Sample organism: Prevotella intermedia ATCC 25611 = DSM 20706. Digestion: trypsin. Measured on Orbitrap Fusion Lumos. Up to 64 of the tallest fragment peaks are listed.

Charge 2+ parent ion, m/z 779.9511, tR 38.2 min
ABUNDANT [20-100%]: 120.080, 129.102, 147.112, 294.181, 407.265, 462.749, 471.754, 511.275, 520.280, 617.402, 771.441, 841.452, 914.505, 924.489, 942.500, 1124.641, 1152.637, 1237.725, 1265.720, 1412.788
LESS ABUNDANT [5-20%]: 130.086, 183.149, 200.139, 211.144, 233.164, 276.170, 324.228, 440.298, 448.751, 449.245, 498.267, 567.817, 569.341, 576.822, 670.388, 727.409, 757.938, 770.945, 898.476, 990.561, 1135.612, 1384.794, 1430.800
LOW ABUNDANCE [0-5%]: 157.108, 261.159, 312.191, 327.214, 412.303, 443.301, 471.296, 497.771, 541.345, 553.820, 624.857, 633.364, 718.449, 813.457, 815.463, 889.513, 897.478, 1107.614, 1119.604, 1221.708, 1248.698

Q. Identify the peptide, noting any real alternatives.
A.
1. RVAIETGNTPLLFK, probability 0.99

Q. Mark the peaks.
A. 147.11: y_1; 294.18: y_2; 407.27: y_3; 617.40: y_5; 718.45: y_6; 889.51: y_8; 990.56: y_9; 1119.60: y_10; 327.21: b_3; 440.30: b_4; 569.34: b_5; 670.39: b_6; 727.41: b_7; 841.45: b_8; 942.50: b_9; 471.75: b_9++; 520.28: b_10++; 1152.64: b_11; 576.82: b_11++; 1265.72: b_12; 633.36: b_12++; 1412.79: b_13; 129.10: y_1-H2O; 130.09: y_1-NH3; 276.17: y_2-H2O; 815.46: y_7-NH3; 1384.79: y_13-H2O; 924.49: b_9-H2O; 462.75: b_9-H2O++; 511.28: b_10-H2O++; 1135.61: b_11-NH3; 567.82: b_11-H2O++; 1248.70: b_12-NH3; 624.86: b_12-NH3++; 412.30: a_4; 541.35: a_5; 813.46: a_8; 914.51: a_9; 1124.64: a_11; 1237.73: a_12; 770.95: prec-H2O++; 771.44: prec-NH3++; 183.15: PL-CO internal; 211.14: PL internal; 233.16: LF-CO internal; 261.16: LF internal; 312.19: TPL internal; 324.23: PLL internal; 471.30: PLLF internal; 120.08: imm(F)